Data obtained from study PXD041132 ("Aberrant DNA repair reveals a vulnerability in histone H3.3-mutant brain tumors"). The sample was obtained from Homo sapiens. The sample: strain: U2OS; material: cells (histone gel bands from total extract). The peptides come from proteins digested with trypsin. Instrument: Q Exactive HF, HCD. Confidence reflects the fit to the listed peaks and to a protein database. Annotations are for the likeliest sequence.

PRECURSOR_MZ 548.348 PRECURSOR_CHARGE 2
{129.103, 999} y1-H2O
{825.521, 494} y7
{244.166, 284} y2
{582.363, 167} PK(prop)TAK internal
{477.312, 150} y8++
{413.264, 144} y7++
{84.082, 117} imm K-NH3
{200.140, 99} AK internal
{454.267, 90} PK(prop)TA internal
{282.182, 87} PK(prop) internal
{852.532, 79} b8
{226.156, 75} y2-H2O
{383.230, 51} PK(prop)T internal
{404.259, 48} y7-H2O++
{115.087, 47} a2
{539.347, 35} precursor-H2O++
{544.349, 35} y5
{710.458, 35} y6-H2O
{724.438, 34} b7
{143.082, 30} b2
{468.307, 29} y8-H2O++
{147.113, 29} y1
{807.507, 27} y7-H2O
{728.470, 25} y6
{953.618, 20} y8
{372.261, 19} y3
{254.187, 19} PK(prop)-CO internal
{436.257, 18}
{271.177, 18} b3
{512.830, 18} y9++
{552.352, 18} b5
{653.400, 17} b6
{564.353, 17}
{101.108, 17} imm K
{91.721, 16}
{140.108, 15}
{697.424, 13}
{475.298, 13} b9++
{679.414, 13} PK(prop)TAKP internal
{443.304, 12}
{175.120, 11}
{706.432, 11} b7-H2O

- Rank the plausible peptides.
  {"AAKPK(prop)TAKPK": "90%"}

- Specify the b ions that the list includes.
  b2, b3, b5, b6, b7, b8 and b9.

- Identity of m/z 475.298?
  mz=475.298; ion=b9++; description=the first 9 residues (AAKPKTAKP), charge 2+

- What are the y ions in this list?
  y1, y2, y3, y5, y6, y7, y8 and y9.